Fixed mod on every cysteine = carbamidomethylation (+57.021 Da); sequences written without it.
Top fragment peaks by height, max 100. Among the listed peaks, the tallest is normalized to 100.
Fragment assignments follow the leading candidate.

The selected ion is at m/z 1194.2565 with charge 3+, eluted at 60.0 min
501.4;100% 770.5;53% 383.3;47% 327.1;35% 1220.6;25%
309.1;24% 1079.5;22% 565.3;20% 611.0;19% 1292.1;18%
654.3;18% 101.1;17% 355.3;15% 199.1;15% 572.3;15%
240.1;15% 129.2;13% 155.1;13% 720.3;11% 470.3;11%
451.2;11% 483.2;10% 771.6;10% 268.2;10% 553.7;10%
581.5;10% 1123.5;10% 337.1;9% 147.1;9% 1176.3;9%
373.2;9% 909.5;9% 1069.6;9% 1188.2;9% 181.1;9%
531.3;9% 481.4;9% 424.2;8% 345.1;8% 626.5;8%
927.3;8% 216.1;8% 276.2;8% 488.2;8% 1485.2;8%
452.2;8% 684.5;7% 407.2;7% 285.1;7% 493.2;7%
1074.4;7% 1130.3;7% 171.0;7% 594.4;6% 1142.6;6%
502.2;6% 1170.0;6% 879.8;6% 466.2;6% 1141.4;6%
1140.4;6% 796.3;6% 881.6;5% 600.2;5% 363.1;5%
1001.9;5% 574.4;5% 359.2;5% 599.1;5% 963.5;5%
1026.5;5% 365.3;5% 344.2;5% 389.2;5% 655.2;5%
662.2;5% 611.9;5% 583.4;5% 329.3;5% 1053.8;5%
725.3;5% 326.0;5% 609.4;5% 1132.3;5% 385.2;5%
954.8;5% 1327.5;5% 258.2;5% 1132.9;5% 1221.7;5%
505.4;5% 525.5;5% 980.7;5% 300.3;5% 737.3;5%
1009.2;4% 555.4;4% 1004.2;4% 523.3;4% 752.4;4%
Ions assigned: 501.4: y5, 770.5: y8, 327.1: b3-H2O, 1220.6: y13, 611.0: y13(2+), 1292.1: y26(2+), 199.1: b2-H2O, 572.3: y6, 129.2: y1-H2O, 483.2: y5-H2O, 771.6: y8 iso1, 1123.5: y12, 147.1: y1, 909.5: b9-H2O, 424.2: b4-H2O, 345.1: b3, 1485.2: y30(2+), 594.4: b6-H2O, 1142.6: y23(2+), 502.2: y5 iso1, 796.3: b8-H2O, 1026.5: y11, 329.3: y3-H2O, 1221.7: y13 iso1, 555.4: y6-NH3, 752.4: y8-H2O
Match: ESQPGLDSLAPSDGSHRPTPETTPPGAQPTAPGSLK
Conf.: 90%
Intensity explained: 40%
Bonds covered: 11 of 35
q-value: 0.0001
Stretches of unproven order: E1-Q3, P4-L6, D7-A10, P11-D13, G14-T23, G26-Q28, P29-T30, P32-L35

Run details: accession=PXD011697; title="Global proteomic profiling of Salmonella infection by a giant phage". Sample origin: Salmonella phage SPN3US. Sample details: material: cells; medium: M9CA medium with glucose. The digestion used trypsin. Data were collected on Orbitrap Fusion Lumos. Fragment masses are of low resolution, good to about 0.5 m/z.